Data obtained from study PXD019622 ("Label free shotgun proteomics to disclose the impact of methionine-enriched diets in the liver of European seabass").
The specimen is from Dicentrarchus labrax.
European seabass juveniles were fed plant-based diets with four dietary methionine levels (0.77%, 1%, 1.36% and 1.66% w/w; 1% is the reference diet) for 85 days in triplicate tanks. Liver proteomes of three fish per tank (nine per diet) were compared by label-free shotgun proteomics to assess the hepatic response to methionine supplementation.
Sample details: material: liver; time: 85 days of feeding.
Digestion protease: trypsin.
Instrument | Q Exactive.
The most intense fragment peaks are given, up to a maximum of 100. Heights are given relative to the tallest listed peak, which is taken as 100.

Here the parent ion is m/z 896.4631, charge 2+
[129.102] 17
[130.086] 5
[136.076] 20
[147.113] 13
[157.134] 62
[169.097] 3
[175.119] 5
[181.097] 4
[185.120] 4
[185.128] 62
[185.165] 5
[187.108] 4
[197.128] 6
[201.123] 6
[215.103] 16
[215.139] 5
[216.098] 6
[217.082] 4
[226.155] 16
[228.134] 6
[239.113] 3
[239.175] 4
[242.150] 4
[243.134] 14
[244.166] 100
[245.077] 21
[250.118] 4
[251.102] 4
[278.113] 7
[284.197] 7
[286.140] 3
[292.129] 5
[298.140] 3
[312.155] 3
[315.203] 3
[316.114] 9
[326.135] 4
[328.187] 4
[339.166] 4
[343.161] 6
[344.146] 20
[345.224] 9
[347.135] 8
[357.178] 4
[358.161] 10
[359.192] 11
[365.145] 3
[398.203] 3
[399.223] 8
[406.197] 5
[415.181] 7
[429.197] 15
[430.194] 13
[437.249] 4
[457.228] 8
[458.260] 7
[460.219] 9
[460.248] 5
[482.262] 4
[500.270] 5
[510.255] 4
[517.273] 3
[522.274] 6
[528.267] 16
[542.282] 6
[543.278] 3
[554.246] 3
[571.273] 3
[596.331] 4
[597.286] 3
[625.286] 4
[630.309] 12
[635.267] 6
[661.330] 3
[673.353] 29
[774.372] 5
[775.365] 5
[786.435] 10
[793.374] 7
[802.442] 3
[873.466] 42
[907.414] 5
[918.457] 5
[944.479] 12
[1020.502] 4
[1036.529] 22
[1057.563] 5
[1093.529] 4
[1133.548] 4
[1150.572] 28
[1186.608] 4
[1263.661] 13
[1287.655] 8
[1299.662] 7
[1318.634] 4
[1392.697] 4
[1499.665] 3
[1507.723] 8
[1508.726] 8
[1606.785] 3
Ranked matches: {"LEYVTELAVQADDGLR": 0.90}
Mods: none
Molecular formula: C78H126N20O28
Calculated mass: 1790.9050 Da
Stretches of unproven order: L1-E2, A8-V9, Q10-D12, G14-L15
Assignments: y1 (175.12) | y3 (345.22) | y4 (460.25) | y7 (774.37) | y9 (944.48) | y10 (1057.56) | y11 (1186.61) | y12 (1287.66) | b2 (243.13) | b3 (406.20) | a2 (215.14) | imm Y (136.08)